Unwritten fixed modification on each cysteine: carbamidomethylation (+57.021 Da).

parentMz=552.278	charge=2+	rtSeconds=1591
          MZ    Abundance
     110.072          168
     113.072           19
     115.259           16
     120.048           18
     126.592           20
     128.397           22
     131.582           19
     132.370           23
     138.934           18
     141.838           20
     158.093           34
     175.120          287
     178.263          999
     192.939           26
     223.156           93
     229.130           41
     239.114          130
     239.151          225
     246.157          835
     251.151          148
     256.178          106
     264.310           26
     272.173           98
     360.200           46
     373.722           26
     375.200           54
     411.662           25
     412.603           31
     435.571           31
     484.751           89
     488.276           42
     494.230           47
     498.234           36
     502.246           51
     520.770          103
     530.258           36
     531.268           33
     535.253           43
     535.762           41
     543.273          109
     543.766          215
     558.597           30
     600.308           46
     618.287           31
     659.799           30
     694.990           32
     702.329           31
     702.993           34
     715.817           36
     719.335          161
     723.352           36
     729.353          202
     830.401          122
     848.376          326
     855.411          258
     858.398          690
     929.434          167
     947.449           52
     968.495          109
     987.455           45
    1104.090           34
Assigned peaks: 158.09 [y1-NH3], 175.12 [y1], 229.13 [y2-NH3], 239.15 [b2-NH3], 246.16 [y2], 256.18 [b2], 375.20 [y3], 494.23 [y8-NH3++], 543.27 [precursor-H2O++], 543.77 [precursor-NH3++], 600.31 [b5], 618.29 [y5], 719.34 [y6], 729.35 [b6], 830.40 [a7], 848.38 [y7], 858.40 [b7], 929.43 [b8], 987.46 [y8-NH3]
Candidate peptides:
  VRETNEEAR - 0.99
Formula: C43H74N16O18
Share of listed intensity explained: 54%
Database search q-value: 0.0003
Protein match: Hypothetical conserved protein (RHE_CH00075, Q2KE35)
Location: 439-447
Organism: Rhizobium etli
Observed mass: 1102.541 Da
Residues whose order the peaks leave open: V1-R2

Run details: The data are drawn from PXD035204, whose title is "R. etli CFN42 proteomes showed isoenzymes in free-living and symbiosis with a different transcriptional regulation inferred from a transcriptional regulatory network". The material is from Rhizobium etli CFN 42. Enzymatic digestion was performed using trypsin. Fragmentation: HCD; instrument: LTQ.